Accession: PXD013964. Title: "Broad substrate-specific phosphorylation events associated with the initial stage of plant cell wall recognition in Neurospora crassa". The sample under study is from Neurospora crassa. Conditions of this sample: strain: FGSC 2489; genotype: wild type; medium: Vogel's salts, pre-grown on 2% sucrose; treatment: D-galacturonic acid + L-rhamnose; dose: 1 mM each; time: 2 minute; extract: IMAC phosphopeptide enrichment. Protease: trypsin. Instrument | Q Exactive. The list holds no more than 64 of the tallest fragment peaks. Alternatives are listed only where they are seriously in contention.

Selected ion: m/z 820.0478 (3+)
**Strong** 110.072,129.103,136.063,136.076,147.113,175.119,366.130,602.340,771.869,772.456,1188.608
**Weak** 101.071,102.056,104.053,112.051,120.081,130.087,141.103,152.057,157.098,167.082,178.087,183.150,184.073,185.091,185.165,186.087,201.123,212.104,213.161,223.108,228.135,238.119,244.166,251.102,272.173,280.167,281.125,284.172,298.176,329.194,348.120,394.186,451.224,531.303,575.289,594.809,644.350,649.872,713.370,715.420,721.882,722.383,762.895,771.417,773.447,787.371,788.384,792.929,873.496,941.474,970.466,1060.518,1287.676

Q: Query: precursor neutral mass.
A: Computed: 2457.122 Da. Method: (m/z − 1.00728) × 3.

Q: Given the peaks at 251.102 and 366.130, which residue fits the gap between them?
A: Observed difference: 115.028. Matching residue: aspartate (D). Residue mass: 115.027.

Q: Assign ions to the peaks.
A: 147.11 y1; 531.30 y4; 602.34 y5; 715.42 y6; 772.46 y7; 873.50 y8; 1188.61 y12; 594.81 y12 2+; 1287.68 y13; 644.35 y13 2+; 792.93 y16 2+; 251.10 b2; 366.13 b3; 129.10 y1-H2O; 130.09 y1-NH3; 941.47 y19-H3PO4 2+; 348.12 b3-H2O; 223.11 a2; 157.10 internal VG; 167.08 internal PS-H2O; 185.09 internal PS; 185.17 internal LV-CO; 186.09 internal AN; 201.12 internal SL; 212.10 internal NP; 213.16 internal LV; 228.14 internal LN; 280.17 internal PSL-H2O; 298.18 internal PSL; 136.08 Imm-Y

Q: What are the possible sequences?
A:
1) YSDLNS(ph)NPSLVGGSNTGLANNRK [probable]

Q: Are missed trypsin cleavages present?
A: n = 1; after R22.

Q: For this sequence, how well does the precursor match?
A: The error is -2.8 ppm relative to the theoretical m/z of 820.0501.

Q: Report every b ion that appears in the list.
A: b2 and b3.

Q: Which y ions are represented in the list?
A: y1, y4, y5, y6, y7, y8, y12, y13 and y16.